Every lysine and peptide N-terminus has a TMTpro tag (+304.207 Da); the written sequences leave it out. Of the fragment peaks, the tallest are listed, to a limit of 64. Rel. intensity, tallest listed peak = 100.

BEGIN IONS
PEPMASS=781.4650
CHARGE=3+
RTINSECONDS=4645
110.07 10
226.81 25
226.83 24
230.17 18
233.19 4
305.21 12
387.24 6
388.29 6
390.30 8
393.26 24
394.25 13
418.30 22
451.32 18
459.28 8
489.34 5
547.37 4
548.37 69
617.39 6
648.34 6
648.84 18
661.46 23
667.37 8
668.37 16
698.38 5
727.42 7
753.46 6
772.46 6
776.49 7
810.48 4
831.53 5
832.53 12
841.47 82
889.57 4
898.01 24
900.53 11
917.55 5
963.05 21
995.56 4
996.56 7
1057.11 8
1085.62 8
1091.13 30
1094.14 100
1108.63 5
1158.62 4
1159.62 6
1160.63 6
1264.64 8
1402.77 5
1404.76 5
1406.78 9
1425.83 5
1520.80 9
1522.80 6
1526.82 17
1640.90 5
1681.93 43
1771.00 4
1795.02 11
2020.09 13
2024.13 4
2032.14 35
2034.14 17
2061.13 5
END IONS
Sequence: IAQSGRPGPVWIDIPK
Estimated probability: 0.65
Could also be: LAQSGRPGPVWIDIPK [0.35]
Labelled peaks for the first candidate: 305.21 is intact tag | 390.30 is a1 | 418.30 is b1 | 451.32 is y1 | 459.28 is b6++ | 489.34 is b2 | 548.37 is y2 | 617.39 is b3 | 661.46 is y3 | 727.42 is b11++ | 776.49 is y4 | 841.47 is b13++ | 889.57 is y5 | 898.01 is b14++ | 900.53 is b6-NH3 | 917.55 is b6 | 963.05 is y15++ | 1425.83 is y10 | 1681.93 is b13 | 1795.02 is b14

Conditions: The digest was prepared with trypsin. Data acquired on Orbitrap Fusion Lumos.